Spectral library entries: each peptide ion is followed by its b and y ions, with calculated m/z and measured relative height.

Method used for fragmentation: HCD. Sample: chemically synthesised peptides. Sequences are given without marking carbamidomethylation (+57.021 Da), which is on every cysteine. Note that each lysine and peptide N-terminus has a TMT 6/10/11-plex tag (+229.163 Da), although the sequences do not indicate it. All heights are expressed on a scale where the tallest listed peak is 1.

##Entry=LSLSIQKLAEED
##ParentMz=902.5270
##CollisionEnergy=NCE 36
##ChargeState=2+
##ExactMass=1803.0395
134.045 : 0.03 [y1]; 263.087 : 0.02 [y2]; 343.254 : 0.82 [b1]; 430.286 : 0.66 [b2]
543.370 : 0.38 [b3]; 576.251 : 0.01 [y5]; 614.905 : 1.00 [b7++]; 630.402 : 0.53 [b4]
671.447 : 0.80 [b8++]; 706.966 : 0.71 [b9++]; 743.486 : 0.25 [b5]; 771.487 : 0.72 [b10++]
836.008 : 0.46 [b11++]; 871.545 : 0.28 [b6]; 933.509 : 0.23 [y6]; 1061.568 : 0.16 [y7]
1174.652 : 0.09 [y8]; 1228.803 : 0.03 [b7]; 1261.684 : 0.21 [y9]; 1341.887 : 0.02 [b8]
1374.768 : 0.08 [y10]; 1461.800 : 0.19 [y11]
$$$$

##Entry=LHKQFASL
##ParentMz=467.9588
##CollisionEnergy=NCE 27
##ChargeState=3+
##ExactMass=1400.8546
110.071 : 0.01 [imm(H)]; 132.102 : 0.19 [y1]; 219.134 : 0.50 [y2]; 240.660 : 0.06 [b2++]
290.171 : 0.04 [y3]; 343.254 : 0.06 [b1]; 419.289 : 0.41 [b3++]; 437.239 : 0.03 [y4]
480.313 : 0.05 [b2]; 483.318 : 0.69 [b4++]; 556.853 : 0.53 [b5++]; 592.371 : 1.00 [b6++]
635.887 : 0.41 [b7++]
$$$$

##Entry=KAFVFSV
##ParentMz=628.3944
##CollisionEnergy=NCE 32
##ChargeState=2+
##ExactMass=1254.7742
118.086 : 0.02 [y1]; 205.118 : 0.15 [y2]; 352.187 : 0.05 [y3]; 452.805 : 0.98 [b4++]
526.339 : 1.00 [b5++]; 569.855 : 0.71 [b6++]; 587.428 : 0.05 [b1]; 658.465 : 0.03 [b2]
805.534 : 0.07 [b3]; 904.602 : 0.10 [b4]; 1051.670 : 0.04 [b5]
$$$$

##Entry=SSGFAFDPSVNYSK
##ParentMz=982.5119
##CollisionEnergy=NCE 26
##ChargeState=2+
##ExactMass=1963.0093
317.202 : 0.05 [b1]; 376.276 : 0.06 [y1]; 404.234 : 0.04 [b2]; 461.256 : 0.03 [b3]
463.308 : 0.07 [y2]; 608.324 : 0.08 [b4]; 626.371 : 0.04 [y3]; 679.361 : 0.10 [b5]
740.414 : 0.09 [y4]; 826.430 : 0.09 [b6]; 839.482 : 0.02 [y5]; 926.514 : 0.02 [y6]
941.457 : 1.00 [b7]; 1023.567 : 0.92 [y7]; 1125.541 : 0.01 [b9]; 1138.594 : 0.08 [y8]
1224.610 : 0.03 [b10]; 1285.663 : 0.05 [y9]; 1338.653 : 0.02 [b11]; 1356.700 : 0.04 [y10]
1501.716 : 0.02 [b12]; 1560.790 : 0.01 [y12]; 1588.748 : 0.01 [b13]
$$$$

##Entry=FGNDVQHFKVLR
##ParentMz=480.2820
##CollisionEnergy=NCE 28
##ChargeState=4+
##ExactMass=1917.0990
175.119 : 0.05 [y1]; 288.203 : 0.02 [y2]; 343.557 : 0.18 [y6+++]; 372.768 : 0.10 [y4++]
377.239 : 0.04 [b1]; 386.243 : 0.03 [y7+++]; 387.271 : 0.02 [y3]; 419.266 : 0.20 [y8+++]
434.260 : 0.04 [b2]; 446.303 : 0.43 [y5++]; 457.608 : 0.01 [y9+++]; 511.286 : 0.02 [b9+++]
514.262 : 0.05 [b7++]; 514.832 : 1.00 [y6++]; 544.308 : 0.05 [b10+++]; 548.303 : 0.12 [b3]
578.861 : 0.73 [y7++]; 582.003 : 0.03 [b11+++]; 587.796 : 0.02 [b8++]; 628.395 : 0.05 [y8++]
663.330 : 0.78 [b4]; 685.909 : 0.01 [y9++]; 762.398 : 0.17 [b5]; 771.441 : 0.02 [y11++]
890.457 : 0.08 [b6]
$$$$

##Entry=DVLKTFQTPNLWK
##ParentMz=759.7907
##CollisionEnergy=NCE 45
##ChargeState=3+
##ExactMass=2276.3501
345.197 : 1.00 [b1]; 376.276 : 0.99 [y1]; 444.266 : 0.57 [b2]; 457.807 : 0.21 [b4++]
508.331 : 0.30 [b5++]; 557.350 : 0.37 [b3]; 562.355 : 0.71 [y2]; 581.865 : 0.32 [b6++]
645.895 : 0.58 [b7++]; 675.439 : 0.32 [y3]; 696.419 : 0.10 [b8++]; 789.482 : 0.16 [y4]
801.966 : 0.14 [b10++]; 886.535 : 0.48 [y5]; 914.608 : 0.13 [b4]; 987.582 : 0.12 [y6]
1015.655 : 0.09 [b5]
$$$$

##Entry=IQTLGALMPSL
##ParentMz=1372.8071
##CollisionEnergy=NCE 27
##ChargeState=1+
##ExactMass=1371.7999
316.187 : 0.03 [y3]; 471.313 : 0.04 [b2]; 572.361 : 0.06 [b3]; 685.445 : 0.17 [b4]
742.466 : 0.08 [b5]; 813.503 : 0.26 [b6]; 926.587 : 0.63 [b7]; 1030.560 : 0.01 [y10]
1057.628 : 1.00 [b8]; 1241.713 : 0.06 [b10]
$$$$

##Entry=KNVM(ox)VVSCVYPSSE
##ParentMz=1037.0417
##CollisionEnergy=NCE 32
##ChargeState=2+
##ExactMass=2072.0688
148.060 : 0.08 [y1]; 235.092 : 0.20 [y2]; 322.124 : 0.12 [y3]; 419.177 : 1.00 [y4]
582.241 : 0.32 [y5]; 587.428 : 0.14 [b1]; 616.875 : 0.29 [b7++]; 696.891 : 0.69 [b8++]
746.425 : 0.56 [b9++]; 800.539 : 0.10 [b3]; 827.957 : 0.27 [b10++]; 876.483 : 0.02 [b11++]
919.999 : 0.02 [b12++]; 947.575 : 0.07 [b4]; 1046.643 : 0.10 [b5]; 1145.712 : 0.12 [b6]
1232.744 : 0.06 [b7]; 1392.774 : 0.07 [b8]; 1491.843 : 0.06 [b9]; 1654.906 : 0.06 [b10]
$$$$